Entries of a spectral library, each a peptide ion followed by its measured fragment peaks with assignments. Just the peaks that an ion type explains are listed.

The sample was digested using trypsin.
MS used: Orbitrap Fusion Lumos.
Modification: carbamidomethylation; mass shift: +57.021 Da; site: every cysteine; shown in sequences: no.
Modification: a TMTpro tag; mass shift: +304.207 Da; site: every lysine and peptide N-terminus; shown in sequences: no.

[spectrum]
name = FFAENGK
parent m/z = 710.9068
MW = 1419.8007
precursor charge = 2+
mz  Height  Annotation
305.215  378  intact tag
424.288  396  a1
451.319  266  y1
452.283  1000  b1
508.342  570  y2
571.357  167  a2
599.351  567  b2
605.359  85  y3-NH3
622.385  563  y3
642.394  76  a3
670.388  486  b3
701.901  50  precursor-H2O++
702.393  171  precursor-NH3++
734.407  49  y4-NH3
751.426  344  y4
771.434  118  a4
799.430  615  b4
822.463  422  y5
913.475  311  b5
952.507  56  y6-NH3
969.532  522  y6
970.497  144  b6
Estimated confidence: near certain, 99%

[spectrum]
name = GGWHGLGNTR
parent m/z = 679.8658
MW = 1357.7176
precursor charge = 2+
mz  Height  Annotation
305.214  245  intact tag
362.238  220  b1
400.212  1000  b5++
419.258  292  b2
447.231  439  y4
456.753  378  b6++
542.286  495  b8++
577.342  494  a3
600.311  287  y6-NH3
605.337  631  b3
617.337  802  y6
670.865  395  precursor-H2O++
671.351  939  precursor-NH3++
714.398  484  a4
737.369  383  y7-NH3
742.394  398  b4
754.395  878  y7
997.492  361  y9
Estimated confidence: near certain, 99%